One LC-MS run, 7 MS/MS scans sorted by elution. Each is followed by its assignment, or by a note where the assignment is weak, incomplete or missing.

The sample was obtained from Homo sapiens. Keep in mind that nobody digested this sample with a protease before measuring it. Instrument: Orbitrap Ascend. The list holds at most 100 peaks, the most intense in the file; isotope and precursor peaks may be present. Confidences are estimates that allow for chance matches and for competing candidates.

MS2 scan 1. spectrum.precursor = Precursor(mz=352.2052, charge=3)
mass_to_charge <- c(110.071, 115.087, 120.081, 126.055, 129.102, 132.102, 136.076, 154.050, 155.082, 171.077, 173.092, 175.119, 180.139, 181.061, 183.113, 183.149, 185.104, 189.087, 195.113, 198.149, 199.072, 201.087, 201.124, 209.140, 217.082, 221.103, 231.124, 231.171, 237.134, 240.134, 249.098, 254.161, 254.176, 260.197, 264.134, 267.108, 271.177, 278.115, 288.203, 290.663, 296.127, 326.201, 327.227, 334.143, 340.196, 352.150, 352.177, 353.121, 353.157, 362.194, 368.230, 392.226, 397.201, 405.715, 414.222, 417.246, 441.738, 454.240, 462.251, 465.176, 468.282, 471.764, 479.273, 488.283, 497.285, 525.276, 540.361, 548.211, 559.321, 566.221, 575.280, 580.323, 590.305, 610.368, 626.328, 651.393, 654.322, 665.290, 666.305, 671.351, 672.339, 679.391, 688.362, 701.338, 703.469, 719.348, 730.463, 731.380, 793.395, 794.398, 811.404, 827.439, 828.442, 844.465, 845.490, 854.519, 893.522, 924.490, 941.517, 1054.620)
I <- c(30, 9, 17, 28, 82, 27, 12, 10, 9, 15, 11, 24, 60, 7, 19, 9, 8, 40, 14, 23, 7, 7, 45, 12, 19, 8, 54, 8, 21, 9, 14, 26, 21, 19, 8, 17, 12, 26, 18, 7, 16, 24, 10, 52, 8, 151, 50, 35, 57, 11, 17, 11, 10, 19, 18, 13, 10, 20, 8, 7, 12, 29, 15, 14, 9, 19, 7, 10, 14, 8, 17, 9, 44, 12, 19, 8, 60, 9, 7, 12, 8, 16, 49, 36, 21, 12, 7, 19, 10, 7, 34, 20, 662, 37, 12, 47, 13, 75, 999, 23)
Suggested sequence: IPREAAERL (confidence 0.99)
Explained intensity: 39%
Bonds covered: 8 of 8
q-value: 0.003
Annotated peaks: 132.102 -> y1, 173.092 -> int EA-CO, 175.119 -> b3-H2O++, 183.149 -> a2, 201.087 -> int EA, 240.134 -> b4-NH3++, 254.161 -> int PR, 271.177 -> y2-NH3, 288.203 -> y2, 414.222 -> y7-NH3++, 417.246 -> y3, 454.240 -> int PREA, 488.283 -> y4, 525.276 -> int PREAA, 559.321 -> y5, 654.322 -> int PREAAE, 688.362 -> y6, 827.439 -> y7-NH3, 844.465 -> y7, 924.490 -> y8-NH3, 941.517 -> y8

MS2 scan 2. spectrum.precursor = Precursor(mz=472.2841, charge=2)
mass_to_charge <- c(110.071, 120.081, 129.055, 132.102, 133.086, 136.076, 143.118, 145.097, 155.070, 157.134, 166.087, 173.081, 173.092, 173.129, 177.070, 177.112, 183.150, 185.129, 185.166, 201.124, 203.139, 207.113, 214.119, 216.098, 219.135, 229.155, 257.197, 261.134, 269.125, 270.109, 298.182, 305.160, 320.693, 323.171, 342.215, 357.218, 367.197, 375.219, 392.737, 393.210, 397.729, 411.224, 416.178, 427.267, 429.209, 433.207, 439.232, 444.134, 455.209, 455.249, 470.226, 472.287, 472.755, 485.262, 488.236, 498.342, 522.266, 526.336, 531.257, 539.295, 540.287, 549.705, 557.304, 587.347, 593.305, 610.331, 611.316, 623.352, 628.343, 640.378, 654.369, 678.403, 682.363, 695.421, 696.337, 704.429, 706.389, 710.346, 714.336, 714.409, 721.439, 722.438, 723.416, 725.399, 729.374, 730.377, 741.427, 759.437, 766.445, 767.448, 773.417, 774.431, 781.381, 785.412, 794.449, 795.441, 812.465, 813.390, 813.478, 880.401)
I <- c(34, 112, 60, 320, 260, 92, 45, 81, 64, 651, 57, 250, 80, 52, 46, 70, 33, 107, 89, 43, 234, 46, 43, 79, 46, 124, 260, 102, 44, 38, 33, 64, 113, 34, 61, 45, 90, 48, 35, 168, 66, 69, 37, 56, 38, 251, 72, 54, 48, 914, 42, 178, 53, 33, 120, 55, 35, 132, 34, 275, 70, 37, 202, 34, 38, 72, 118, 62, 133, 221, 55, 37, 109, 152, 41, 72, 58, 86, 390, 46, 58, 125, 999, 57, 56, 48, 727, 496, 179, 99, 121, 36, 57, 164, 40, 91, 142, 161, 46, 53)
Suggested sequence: AIKNVNTAL (confidence 0.95)
Explained intensity: 37%
Bonds covered: 6 of 8
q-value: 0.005
Annotated peaks: 132.102 -> y1, 157.134 -> a2, 185.129 -> b2, 203.139 -> y2, 320.693 -> b6++, 342.215 -> int KNV, 397.729 -> b8-H2O++, 427.267 -> b4, 429.209 -> int NVNT, 498.342 -> a5, 526.336 -> b5, 623.352 -> b6-NH3, 640.378 -> b6, 723.416 -> b7-H2O, 741.427 -> b7, 759.437 -> y7, 794.449 -> b8-H2O, 795.441 -> b8-NH3, 812.465 -> b8

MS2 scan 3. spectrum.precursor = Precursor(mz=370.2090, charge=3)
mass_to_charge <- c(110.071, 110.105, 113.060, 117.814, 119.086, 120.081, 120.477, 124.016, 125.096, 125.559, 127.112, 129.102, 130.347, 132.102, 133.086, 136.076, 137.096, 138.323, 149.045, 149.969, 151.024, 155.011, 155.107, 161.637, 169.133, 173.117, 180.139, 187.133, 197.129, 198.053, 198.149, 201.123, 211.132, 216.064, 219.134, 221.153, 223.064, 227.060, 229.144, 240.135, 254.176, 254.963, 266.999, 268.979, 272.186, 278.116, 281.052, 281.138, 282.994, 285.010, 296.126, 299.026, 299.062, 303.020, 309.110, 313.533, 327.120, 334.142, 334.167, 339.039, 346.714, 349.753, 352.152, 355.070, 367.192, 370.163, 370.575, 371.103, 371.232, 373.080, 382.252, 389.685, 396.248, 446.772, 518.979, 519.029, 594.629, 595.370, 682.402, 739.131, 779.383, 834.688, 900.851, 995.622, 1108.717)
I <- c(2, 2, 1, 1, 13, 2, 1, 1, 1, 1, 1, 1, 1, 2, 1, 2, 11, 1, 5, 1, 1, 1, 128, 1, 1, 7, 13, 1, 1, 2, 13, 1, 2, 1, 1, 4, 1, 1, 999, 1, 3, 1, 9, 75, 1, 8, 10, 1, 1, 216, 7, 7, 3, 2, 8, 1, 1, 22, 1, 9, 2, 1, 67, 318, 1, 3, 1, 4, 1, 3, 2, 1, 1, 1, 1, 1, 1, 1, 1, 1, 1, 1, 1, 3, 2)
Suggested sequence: unknown

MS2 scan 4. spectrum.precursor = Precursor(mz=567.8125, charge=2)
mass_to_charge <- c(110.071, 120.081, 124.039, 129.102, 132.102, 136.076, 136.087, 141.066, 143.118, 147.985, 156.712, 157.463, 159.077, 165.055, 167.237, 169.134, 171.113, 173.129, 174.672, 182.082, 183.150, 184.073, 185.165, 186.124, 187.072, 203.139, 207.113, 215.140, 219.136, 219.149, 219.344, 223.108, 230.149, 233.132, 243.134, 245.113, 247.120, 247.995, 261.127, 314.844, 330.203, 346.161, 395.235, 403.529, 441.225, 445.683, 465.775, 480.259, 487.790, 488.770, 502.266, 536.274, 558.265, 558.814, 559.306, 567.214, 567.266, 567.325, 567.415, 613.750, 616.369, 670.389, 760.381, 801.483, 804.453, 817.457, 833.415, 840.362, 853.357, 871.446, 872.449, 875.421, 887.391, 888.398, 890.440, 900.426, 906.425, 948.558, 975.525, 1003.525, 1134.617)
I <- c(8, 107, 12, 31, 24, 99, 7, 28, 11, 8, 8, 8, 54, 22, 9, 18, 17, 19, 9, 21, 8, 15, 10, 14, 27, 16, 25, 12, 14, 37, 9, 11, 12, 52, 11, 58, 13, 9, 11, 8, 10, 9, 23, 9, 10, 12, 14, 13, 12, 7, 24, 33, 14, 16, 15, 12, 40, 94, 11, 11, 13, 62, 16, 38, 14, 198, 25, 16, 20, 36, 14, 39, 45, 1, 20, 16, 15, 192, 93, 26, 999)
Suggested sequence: GEFGKKADGLL (confidence 0.90)
Explained intensity: 53%
Bonds covered: 6 of 10
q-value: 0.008
Annotated peaks: 120.081 -> immonium F, 132.102 -> y1, 159.077 -> a2, 187.072 -> b2, 465.775 -> y9-H2O++, 502.266 -> b10++, 558.814 -> precursor-H2O++, 559.306 -> precursor-NH3++, 616.369 -> y6, 801.483 -> y8, 833.415 -> b8, 890.440 -> b9, 948.558 -> y9, 975.525 -> a10, 1003.525 -> b10, 1134.617 -> precursor

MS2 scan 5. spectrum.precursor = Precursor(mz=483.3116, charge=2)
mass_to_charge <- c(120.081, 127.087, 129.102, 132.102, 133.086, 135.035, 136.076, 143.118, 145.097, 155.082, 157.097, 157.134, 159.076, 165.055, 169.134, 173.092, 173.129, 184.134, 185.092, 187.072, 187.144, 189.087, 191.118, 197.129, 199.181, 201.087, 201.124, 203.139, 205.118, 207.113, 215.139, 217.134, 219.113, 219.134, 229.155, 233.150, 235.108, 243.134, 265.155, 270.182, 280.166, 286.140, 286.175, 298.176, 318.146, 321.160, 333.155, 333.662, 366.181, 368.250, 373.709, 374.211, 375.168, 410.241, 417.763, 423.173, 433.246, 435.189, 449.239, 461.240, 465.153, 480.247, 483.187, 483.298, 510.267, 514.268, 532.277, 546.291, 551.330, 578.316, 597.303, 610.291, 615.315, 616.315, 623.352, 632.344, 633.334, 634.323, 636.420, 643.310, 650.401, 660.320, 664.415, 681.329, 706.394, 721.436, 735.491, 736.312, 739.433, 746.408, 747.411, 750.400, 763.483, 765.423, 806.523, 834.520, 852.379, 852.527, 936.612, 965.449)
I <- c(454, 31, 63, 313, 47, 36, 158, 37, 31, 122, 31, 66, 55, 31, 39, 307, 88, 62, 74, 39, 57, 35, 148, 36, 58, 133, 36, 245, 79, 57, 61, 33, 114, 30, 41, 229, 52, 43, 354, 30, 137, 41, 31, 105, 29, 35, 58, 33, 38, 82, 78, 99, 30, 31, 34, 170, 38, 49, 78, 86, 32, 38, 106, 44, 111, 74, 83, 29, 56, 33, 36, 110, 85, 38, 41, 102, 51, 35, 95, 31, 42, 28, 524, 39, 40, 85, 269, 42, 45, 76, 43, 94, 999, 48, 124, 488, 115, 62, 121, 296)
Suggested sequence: LPRPSLVAL (confidence 0.80)
Annotated peaks: 132.102 -> y1, 203.139 -> y2, 280.166 -> int PSL-H2O, 298.176 -> int PSL, 417.763 -> b8++, 551.330 -> b5, 636.420 -> a6, 650.401 -> int PRPSLV, 664.415 -> b6, 735.491 -> a7, 763.483 -> b7, 806.523 -> a8, 834.520 -> b8, 852.527 -> y8

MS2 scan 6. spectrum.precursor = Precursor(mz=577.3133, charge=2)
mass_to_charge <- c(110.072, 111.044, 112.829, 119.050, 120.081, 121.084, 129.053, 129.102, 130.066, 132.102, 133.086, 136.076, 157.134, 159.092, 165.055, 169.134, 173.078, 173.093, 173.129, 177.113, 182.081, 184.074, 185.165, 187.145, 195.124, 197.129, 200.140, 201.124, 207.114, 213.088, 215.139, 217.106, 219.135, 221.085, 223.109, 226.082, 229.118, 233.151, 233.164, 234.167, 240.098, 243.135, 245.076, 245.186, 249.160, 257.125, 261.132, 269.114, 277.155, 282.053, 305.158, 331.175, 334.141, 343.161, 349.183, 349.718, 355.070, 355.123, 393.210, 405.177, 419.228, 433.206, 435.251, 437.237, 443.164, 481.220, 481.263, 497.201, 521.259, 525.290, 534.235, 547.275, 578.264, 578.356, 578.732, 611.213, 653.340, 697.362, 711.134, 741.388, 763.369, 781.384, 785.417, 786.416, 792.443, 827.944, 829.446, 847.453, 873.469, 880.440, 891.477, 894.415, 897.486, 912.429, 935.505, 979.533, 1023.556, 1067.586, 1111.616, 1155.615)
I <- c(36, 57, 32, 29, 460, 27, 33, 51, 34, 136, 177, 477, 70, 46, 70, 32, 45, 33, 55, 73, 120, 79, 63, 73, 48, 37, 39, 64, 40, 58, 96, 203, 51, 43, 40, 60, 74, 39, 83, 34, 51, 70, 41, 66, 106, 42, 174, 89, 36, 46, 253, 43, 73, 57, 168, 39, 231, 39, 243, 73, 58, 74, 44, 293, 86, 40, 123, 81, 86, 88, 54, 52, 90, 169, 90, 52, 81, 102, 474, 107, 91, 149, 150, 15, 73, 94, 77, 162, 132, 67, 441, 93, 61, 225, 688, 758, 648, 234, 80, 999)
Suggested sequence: none found

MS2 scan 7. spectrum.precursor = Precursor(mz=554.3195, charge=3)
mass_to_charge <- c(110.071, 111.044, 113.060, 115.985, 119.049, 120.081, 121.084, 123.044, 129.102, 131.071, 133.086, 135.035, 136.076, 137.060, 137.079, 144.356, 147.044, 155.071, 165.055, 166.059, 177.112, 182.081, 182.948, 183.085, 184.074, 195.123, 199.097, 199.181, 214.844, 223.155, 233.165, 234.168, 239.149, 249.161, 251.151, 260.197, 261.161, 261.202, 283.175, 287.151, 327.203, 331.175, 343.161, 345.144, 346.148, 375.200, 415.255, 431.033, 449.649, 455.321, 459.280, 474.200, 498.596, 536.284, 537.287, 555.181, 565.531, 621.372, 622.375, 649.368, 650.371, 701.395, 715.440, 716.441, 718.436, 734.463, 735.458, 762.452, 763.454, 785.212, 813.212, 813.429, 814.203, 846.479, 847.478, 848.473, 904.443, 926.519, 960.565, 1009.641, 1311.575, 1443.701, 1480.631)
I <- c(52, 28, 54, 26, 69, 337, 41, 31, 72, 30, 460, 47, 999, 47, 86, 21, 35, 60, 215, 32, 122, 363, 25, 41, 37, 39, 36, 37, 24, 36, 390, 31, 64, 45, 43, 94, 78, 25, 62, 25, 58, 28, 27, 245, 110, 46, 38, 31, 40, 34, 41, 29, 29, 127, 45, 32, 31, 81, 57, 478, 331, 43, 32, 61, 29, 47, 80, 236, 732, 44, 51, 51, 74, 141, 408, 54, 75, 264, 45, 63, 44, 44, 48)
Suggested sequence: unknown